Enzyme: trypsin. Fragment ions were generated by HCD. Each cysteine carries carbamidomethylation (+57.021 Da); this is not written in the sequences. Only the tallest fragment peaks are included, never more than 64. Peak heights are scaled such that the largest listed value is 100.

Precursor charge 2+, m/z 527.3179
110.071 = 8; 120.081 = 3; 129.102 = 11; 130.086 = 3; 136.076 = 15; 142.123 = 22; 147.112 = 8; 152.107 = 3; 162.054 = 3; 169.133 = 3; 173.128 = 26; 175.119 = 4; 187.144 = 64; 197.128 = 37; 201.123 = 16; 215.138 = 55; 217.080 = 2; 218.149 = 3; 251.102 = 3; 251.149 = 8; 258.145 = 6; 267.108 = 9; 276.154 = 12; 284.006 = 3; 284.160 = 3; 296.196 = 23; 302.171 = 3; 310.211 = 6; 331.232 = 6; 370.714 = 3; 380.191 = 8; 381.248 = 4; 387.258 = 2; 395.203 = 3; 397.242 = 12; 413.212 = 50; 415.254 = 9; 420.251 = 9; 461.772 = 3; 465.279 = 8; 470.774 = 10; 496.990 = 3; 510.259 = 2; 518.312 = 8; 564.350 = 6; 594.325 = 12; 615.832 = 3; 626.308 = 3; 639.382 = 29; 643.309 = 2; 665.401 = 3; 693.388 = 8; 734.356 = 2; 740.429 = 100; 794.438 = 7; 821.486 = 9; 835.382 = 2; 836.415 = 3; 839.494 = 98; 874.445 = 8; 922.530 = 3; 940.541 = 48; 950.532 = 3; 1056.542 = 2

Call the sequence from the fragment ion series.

The precursor sits at m/z 527.3179 with charge 2+, so the neutral mass is 1052.621 Da.

y series from the C-terminal end, starting value H2O + H+ (19.018):
y1 147.112: +128.094 = K
y2 276.154: +129.042 = E
y3 413.212: +137.058 = H
y5 639.382: +226.170 = tentatively L/I + L/I
y6 740.429: +101.047 = T
y7 839.494: +99.065 = V
y8 940.541: +101.047 = T
Remainder from the last y ion to MH+: 113.09 = L/I

From the N-terminus, the b series, with one proton (1.007) as its origin:
b2 215.138: +214.131 = a gap consistent with L/I + T
b4 415.254: +200.116 = a gap consistent with L/I + S, or T + V

Reading, N- to C-terminus: LTVT[226.170]HEK (unresolved stretches are given as masses). L is written for L/I.

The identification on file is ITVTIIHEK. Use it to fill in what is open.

- II: calculated 226.168, observed 226.170
Whole peptide: calculated 1052.623 Da, measured 1052.621.

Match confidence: 99%
Peak assignments: 110.071 [imm. H] | 129.102 [y1-H2O] | 130.086 [y1-NH3] | 147.112 [y1] | 173.128 [int TV-CO] | 187.144 [a2] | 197.128 [b2-H2O] | 201.123 [int TV] | 215.138 [b2] | 251.149 [int IH] | 258.145 [y2-H2O] | 267.108 [int HE] | 276.154 [y2] | 284.160 [int TVT-H2O] | 296.196 [b3-H2O] | 302.171 [int TVT] | 370.714 [y6²⁺] | 380.191 [int IHE] | 387.258 [a4] | 395.203 [y3-H2O] | 397.242 [b4-H2O] | 413.212 [y3] | 415.254 [b4] | 420.251 [y7²⁺] | 461.772 [y8-H2O²⁺] | 465.279 [int TIIH] | 470.774 [y8²⁺] | 518.312 [precursor-H2O²⁺] | 639.382 [y5] | 740.429 [y6] | 821.486 [y7-H2O] | 839.494 [y7] | 922.530 [y8-H2O] | 940.541 [y8]